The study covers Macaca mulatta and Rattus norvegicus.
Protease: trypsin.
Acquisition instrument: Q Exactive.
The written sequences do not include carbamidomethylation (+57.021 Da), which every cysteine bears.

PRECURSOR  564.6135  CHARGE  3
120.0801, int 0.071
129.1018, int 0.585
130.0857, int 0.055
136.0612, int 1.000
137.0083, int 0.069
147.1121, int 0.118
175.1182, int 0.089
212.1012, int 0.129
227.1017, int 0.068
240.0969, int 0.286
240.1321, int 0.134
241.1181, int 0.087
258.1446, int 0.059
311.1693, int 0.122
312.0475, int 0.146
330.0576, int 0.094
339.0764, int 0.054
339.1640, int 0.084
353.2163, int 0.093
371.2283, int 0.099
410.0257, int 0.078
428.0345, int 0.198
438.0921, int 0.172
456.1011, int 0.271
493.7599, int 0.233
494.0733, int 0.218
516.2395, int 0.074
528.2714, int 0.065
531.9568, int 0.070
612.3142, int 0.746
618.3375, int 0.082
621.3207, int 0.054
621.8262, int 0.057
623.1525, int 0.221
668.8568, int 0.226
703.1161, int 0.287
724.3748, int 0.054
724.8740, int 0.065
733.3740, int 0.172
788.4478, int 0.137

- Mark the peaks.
  175.1182 [y1 +R]; 618.3375 [y5]; 493.7599 [y8(2+) +PDR]; 258.1446 [b2 +KE]; 371.2283 [b3 +I]; 528.2714 [y9-H3PO4(2+)]; 612.3142 [y11-H3PO4(2+)]; 668.8568 [y12-H3PO4(2+)]; 733.3740 [y13-H3PO4(2+)]; 240.1321 [b2-H2O]; 241.1181 [b2-NH3]; 353.2163 [b3-H2O]; 531.9568 [parent-H3PO4(3+)]

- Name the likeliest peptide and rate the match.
  KEIPAS[Phospho]PDRLWGSR 99%

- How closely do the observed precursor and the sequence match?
  The calculated value is m/z 564.6137, and the resulting error is -0.3 ppm.

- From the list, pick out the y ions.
  y1, y5 and y8.

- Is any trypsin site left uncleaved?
  Total missed: 2 (after K1 and R9).